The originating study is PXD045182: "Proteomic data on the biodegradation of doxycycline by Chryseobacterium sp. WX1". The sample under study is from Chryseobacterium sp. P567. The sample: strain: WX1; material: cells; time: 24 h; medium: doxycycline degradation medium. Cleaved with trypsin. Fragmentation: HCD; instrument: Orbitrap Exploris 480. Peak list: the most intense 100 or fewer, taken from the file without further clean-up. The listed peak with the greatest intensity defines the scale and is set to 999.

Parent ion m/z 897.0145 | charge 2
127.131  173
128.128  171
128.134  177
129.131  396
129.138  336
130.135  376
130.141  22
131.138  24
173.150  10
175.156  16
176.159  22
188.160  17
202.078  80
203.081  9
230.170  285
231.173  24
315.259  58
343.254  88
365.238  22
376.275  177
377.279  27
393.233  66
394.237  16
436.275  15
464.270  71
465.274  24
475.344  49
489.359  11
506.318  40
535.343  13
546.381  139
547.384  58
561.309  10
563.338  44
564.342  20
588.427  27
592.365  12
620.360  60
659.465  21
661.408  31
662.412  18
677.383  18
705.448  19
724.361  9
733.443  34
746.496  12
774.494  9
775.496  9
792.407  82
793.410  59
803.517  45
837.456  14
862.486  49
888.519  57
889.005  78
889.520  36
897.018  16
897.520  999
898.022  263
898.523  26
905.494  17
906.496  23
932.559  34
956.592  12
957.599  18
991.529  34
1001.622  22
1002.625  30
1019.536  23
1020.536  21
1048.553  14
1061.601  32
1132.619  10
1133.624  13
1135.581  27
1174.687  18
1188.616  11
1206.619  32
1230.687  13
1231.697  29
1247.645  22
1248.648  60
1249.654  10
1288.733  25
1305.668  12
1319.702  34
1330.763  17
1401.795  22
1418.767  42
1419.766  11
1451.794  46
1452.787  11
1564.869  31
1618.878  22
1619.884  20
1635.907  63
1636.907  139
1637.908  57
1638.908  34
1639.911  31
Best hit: (+229.16)-YAVNDINLDGLK(+229.16)
Assignment confidence: very strong
Runners-up: none in contention
Chemical formula: C75[13C]8H135N17[15N]2O24
Bond coverage: 11 of 11
Residues whose order the peaks leave open: none
Peak annotations: 129.131 reporter ion | 130.135 reporter ion | 129.138 reporter ion | 230.170 cleaved tag | 376.275 y1 | 128.134 reporter ion | 127.131 reporter ion | 128.128 reporter ion | 546.381 y3 | 792.407 b5 | 464.270 b2 | 393.233 b1 | 793.410 b5 13C | 547.384 y3 13C | 563.338 b3 | 661.408 y4 | 377.279 y1 13C | 465.274 b2 13C | 131.138 reporter ion | 231.173 cleaved tag 13C | 1019.536 b7 | 1247.645 b9 | 130.141 reporter ion | 365.238 a1 | 1001.622 y7 | 1020.536 b7 13C | 564.342 b3 13C | 662.412 y4 13C | 677.383 b4 | 905.494 b6 | 897.018 precursor(2+) | 394.237 b1 13C | 436.275 a2 | 1133.624 b8 13C | 1230.687 y9 | 535.343 a3 | 489.359 y2 | 1132.619 b8 | 774.494 y5 | 775.496 y5 13C
Likely interfering peptide: (+229.16)-IYNLEEGSALVK(+229.16) (2+), giving 475.344 y2 | 506.318 b2 | 588.427 y3 | 620.360 b3 | 659.465 y4 | 733.443 b4 | 746.496 y5 | 803.517 y6 | 862.486 b5 | 932.559 y7 | 991.529 b6 | 1048.553 b7 | 1061.601 y8 | 1135.581 b8 | 1174.687 y9 | 1206.619 b9 | 1288.733 y10 | 1319.702 b10 | 1418.767 b11 | 1451.794 y11